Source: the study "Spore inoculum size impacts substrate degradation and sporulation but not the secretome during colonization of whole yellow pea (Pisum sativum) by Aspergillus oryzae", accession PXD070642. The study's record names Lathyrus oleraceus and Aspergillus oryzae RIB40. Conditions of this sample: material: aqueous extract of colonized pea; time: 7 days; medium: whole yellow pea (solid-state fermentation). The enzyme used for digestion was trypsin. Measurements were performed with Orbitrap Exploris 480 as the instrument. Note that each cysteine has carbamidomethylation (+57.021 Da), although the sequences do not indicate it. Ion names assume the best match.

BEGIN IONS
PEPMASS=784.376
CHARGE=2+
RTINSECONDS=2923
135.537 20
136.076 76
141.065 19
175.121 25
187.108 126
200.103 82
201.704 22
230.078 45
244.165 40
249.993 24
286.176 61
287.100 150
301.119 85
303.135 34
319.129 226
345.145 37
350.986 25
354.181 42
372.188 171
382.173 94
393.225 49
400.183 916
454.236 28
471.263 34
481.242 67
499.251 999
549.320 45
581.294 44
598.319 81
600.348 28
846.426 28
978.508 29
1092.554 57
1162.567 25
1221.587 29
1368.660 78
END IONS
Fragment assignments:
- 175.121: y1
- 393.225: y3
- 549.320: y5
- 978.508: y9
- 1092.554: y10
- 1221.587: y11
- 1368.660: y12
- 200.103: b2
- 481.242: y9-NH3 2+
Likeliest peptide: AQFENSNEVGVFAR
Est. probability: 0.90
Alternatives: none
PTMs: none
Chemical formula: C68H102N20O23
Explained intensity: 12%
Cleavages seen: 7 of 13
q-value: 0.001
Measured neutral mass: 1566.737 Da
Residues the ladder does not order: A1-Q2, S6-V9, G10-V11, F12-A13